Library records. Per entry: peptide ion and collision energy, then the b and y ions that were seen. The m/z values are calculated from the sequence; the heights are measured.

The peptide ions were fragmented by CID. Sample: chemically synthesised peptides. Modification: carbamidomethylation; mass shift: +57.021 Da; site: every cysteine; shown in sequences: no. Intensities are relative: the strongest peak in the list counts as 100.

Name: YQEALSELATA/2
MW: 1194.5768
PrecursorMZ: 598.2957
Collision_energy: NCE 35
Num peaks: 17
191.1026 21 y2
262.1397 14 y3
292.1292 16 b2
375.2238 26 y4
421.1718 13 b3
492.2089 19 b4
504.2664 49 y5
591.2985 84 y6
605.2930 83 b5
692.3250 46 b6
704.3825 17 y7
775.4196 14 y8
821.3676 58 b7
904.4622 4 y9
934.4517 44 b8
1005.4888 100 b9
1106.5364 2 b10

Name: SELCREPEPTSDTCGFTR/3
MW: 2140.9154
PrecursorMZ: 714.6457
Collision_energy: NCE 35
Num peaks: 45
217.0819 4 b2
276.1666 3 y2
320.6472 1 y5++
323.6525 1 b5++
330.1660 3 b3
371.1711 2 y6++
388.1738 1 b6++
423.2350 2 y3
472.2005 2 y8++
480.2565 11 y4
490.1966 2 b4
522.7244 1 y9++
549.7479 3 b9++
571.2507 90 y10++
600.2717 23 b10++
635.7720 2 y11++
640.2872 16 y5
643.7877 15 b11++
646.2977 7 b5
684.2985 23 y12++
701.3012 7 b12++
741.3348 15 y6
748.8198 3 y13++
751.8250 7 b13++
775.3403 22 b6
826.8703 9 y14++
831.8403 8 b14++
856.3618 16 y7
860.3511 2 b15++
872.3931 1 b7
906.8856 33 y15++
933.8853 6 b16++
943.3938 25 y8
963.4277 53 y16++
984.4091 5 b17++
1001.4357 100 b8
1044.4415 7 y9
1098.4884 1 b9
1141.4943 26 y10
1199.5361 3 b10
1270.5369 1 y11
1286.5681 1 b11
1367.5896 1 y12
1401.5951 1 b12
1502.6428 1 b13

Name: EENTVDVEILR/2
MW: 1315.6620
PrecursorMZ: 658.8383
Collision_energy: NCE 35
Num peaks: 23
259.0925 2 b2
288.2030 6 y2
315.2027 1 y5++
372.7162 1 y6++
373.1354 1 b3
401.2871 9 y3
422.2504 1 y7++
472.7742 1 y8++
474.1831 3 b4
530.3297 32 y4
573.2515 10 b5
594.3170 1 y10++
629.3981 11 y5
688.2784 2 b6
744.4250 100 y6
787.3469 2 b7
843.4935 23 y7
916.3894 1 b8
944.5411 7 y8
1029.4735 1 b9
1058.5841 9 y9
1142.5576 1 b10
1187.6266 1 y10

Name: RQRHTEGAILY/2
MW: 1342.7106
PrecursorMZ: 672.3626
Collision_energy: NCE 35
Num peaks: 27
285.1670 5 b2
295.1652 6 y2
340.1910 3 b5++
404.7123 47 b6++
408.2493 3 y3
433.2230 8 b7++
441.2681 14 b3
452.2322 3 y8++
468.7415 27 b8++
479.2864 2 y4
525.2836 67 b9++
530.2827 2 y9++
536.3079 3 y5
578.3270 5 b4
581.8256 100 b10++
594.3120 2 y10++
665.3505 4 y6
679.3747 1 b5
766.3981 2 y7
808.4172 3 b6
865.4387 1 b7
903.4570 13 y8
936.4758 2 b8
1049.5599 1 b9
1059.5582 5 y9
1162.6439 2 b10
1187.6167 8 y10

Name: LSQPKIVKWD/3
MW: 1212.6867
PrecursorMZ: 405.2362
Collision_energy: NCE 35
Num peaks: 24
134.0448 1 y1
201.1234 6 b2
274.1474 1 y4++
277.6685 1 b5++
320.1241 5 y2
329.1819 1 b3
330.6894 6 y5++
334.2105 2 b6++
383.7447 3 b7++
394.7369 1 y6++
426.2347 1 b4
443.2633 9 y7++
448.2191 4 y3
507.2926 15 y8++
540.8318 1 b9++
547.2875 4 y4
550.8086 100 y9++
554.3297 3 b5
660.3715 2 y5
667.4138 1 b6
766.4822 1 b7
788.4665 1 y6
885.5193 3 y7
894.5771 1 b8

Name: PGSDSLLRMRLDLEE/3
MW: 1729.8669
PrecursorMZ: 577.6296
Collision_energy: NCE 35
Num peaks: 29
242.1135 2 b3
277.1030 1 y2
357.1405 9 b4
390.1871 2 y3
413.7245 3 b8++
444.1725 2 b5
453.2235 1 y7++
479.2448 2 b9++
505.2140 6 y4
531.2740 7 y8++
557.2566 5 b6
557.2953 5 b10++
618.2981 1 y5
644.3581 3 y10++
670.3406 2 b7
671.3508 40 b12++
687.8741 60 y11++
727.8928 15 b13++
745.3876 11 y12++
774.3992 2 y6
788.9036 74 y13++
792.4141 81 b14++
817.4143 100 y14++
826.4418 1 b8
905.4397 2 y7
957.4822 1 b9
1061.5408 1 y8
1113.5834 1 b10
1341.6943 1 b12

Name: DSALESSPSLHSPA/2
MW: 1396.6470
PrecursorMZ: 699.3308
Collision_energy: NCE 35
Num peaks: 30
203.0663 1 b2
274.1034 17 b3
274.1397 17 y3
387.1874 18 b4
398.2034 1 y8++
411.1987 11 y4
506.2407 3 y10++
516.2300 36 b5
524.2827 4 y5
562.7646 21 b11++
562.7828 21 y11++
598.3013 11 y12++
603.2620 22 b6
606.2806 2 b12++
611.3148 6 y6
641.8173 4 y13++
654.8069 18 b13++
690.2941 6 b7
708.3675 92 y7
787.3469 2 b8
795.3995 60 y8
874.3788 3 b9
882.4316 100 y9
987.4630 9 b10
1011.4742 65 y10
1124.5219 17 b11
1124.5582 17 y11
1195.5953 1 y12
1211.5538 17 b12
1282.6273 1 y13

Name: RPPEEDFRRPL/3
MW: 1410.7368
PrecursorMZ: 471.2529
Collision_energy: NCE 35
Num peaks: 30
132.1019 1 y1
176.1106 1 b3++
193.1315 1 y3++
229.1547 1 y2
240.6319 1 b4++
254.1611 2 b2
271.1821 1 y4++
305.1532 1 b5++
344.7163 100 y5++
351.2139 1 b3
362.6667 1 b6++
385.2558 1 y3
402.2298 3 y6++
436.2009 1 b7++
466.7511 1 y7++
480.2565 2 b4
514.2514 1 b8++
531.2723 1 y8++
541.3569 1 y4
579.7988 2 y9++
592.3020 1 b9++
609.2991 1 b5
628.3251 5 y10++
640.8284 1 b10++
688.4253 1 y5
724.3260 29 b6
803.4523 1 y6
871.3945 1 b7
1027.4956 1 b8
1158.5902 1 y9

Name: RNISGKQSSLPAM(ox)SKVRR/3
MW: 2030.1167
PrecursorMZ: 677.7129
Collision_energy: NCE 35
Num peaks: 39
215.6479 1 y3++
236.1373 1 b4++
271.1513 5 b2
279.6954 3 y4++
323.2114 6 y5++
331.2201 2 y2
384.2354 15 b3
396.7291 2 y6++
430.2885 6 y3
436.2408 5 b8++
471.2674 17 b4
479.7569 2 b9++
480.7740 18 y8++
528.2889 12 b5
536.2989 14 b10++
537.3160 10 y9++
558.3834 3 y4
580.8320 7 y10++
620.3439 9 b12++
624.3481 5 y11++
688.3774 3 y12++
737.3776 3 b14++
752.4249 2 y13++
780.9355 6 y14++
784.4424 11 b7
792.4509 13 y6
801.4250 7 b15++
824.4516 12 y15++
863.4880 3 y7
871.4744 5 b8
880.9936 26 y16++
929.0098 100 b17++
938.0151 91 y17++
958.5065 4 b9
960.5408 12 y8
1071.5906 29 b10
1073.6248 6 y9
1239.6804 2 b12
1700.9113 1 b16